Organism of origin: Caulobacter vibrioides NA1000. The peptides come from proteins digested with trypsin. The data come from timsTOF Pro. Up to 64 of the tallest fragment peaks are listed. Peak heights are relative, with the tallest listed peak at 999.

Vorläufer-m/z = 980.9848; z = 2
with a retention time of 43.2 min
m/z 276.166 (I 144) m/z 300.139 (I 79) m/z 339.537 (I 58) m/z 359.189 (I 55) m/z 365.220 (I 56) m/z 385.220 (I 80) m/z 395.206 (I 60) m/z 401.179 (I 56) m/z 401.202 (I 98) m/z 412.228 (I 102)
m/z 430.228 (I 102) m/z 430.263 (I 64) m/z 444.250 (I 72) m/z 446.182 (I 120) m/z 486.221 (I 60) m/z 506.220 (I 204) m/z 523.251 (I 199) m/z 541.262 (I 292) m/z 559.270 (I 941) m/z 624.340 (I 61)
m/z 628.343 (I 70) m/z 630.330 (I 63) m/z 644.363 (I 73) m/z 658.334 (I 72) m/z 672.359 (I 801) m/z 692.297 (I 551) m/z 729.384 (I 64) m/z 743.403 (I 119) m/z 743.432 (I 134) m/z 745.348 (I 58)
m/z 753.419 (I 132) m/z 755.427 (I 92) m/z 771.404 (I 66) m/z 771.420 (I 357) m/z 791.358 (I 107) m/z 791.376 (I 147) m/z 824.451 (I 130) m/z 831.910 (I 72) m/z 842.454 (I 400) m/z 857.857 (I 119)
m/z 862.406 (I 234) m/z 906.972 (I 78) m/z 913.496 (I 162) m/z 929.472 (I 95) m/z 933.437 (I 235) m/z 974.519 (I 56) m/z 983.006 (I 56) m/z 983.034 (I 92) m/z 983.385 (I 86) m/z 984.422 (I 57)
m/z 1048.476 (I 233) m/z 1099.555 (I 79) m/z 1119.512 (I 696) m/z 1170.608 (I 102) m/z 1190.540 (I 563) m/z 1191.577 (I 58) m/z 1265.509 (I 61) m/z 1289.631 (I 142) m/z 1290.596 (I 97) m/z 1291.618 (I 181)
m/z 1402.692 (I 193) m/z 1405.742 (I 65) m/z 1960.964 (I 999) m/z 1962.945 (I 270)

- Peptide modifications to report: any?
  Modifications to report: none.

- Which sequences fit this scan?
  TGLSAEIVAADAAVWDDTR - 99%

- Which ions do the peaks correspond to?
  276.166 y2, 359.189 b4, 401.179 int. VWD, 401.202 int. LSAE, 430.228 b5, 506.220 y4, 541.262 b6-H2O, 559.270 b6, 644.363 a7, 672.359 b7, 692.297 y5, 743.432 a8, 753.419 b8-H2O, 771.420 b8, 791.376 y6, 824.451 b9-H2O, 842.454 b9, 862.406 y7, 913.496 b10, 933.437 y8, 1048.476 y9, 1099.555 b12, 1119.512 y10, 1170.608 b13, 1190.540 y11, 1289.631 y12, 1402.692 y13, 1960.964 parent

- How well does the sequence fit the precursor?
  The theoretical m/z is 980.9842, which gives an error of +0.6 ppm.